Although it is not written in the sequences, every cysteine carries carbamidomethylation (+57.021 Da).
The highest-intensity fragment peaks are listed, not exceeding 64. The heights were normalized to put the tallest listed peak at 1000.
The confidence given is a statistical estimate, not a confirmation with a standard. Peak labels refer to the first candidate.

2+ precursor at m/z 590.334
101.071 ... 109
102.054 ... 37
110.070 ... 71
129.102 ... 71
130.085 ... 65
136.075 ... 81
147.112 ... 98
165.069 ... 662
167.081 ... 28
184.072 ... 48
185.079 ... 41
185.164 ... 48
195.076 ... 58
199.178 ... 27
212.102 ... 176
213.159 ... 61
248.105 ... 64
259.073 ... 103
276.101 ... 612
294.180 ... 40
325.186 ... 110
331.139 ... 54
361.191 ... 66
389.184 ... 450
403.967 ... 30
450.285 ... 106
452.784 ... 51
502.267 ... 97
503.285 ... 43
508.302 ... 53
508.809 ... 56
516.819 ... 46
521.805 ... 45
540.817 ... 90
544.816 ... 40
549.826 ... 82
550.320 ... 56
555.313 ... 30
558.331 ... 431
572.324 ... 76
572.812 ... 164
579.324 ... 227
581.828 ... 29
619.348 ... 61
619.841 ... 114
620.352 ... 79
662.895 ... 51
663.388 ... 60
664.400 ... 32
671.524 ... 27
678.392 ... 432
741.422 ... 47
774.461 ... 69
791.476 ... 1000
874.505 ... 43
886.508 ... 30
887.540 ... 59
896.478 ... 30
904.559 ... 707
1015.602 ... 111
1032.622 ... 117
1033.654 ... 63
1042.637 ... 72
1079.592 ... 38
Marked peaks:
y(1)	147.112
y(2)	294.180
y(3)	450.285
y(4)	579.324
y(5)	678.392
y(6)	791.476
y(7)	904.559
y(7)++	452.784
y(8)	1032.622
y(8)++	516.819
b(2)	276.101
b(3)	389.184
b(4)	502.267
y(1)-H2O	129.102
y(1)-NH3	130.085
y(7)-NH3	887.540
y(8)-NH3	1015.602
y(8)-NH3++	508.302
b(2)-CH4SO	212.102
b(2)-NH3	259.073
b(3)-CH4SO	325.186
a(2)	248.105
a(3)	361.191
precursor-CH4SO++	558.331
internal-LV-CO	185.164
internal-LV	213.159
imm(Q)	101.071
imm(E)	102.054
y(8)-NH3++ isotope	508.809
Match: M(ox)QILVERFK 99%
Modified residues: oxidation on M1
Chemical formula: C53H90N14O14S
Matched intensity: 69%
Cleavages seen: 8 of 8
Protein's organism: Homo sapiens
Observed mass: 1178.653 Da
Residues whose order the peaks leave open: none

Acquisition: Sample organism: Homo sapiens. Digest: trypsin. Method used for fragmentation: HCD.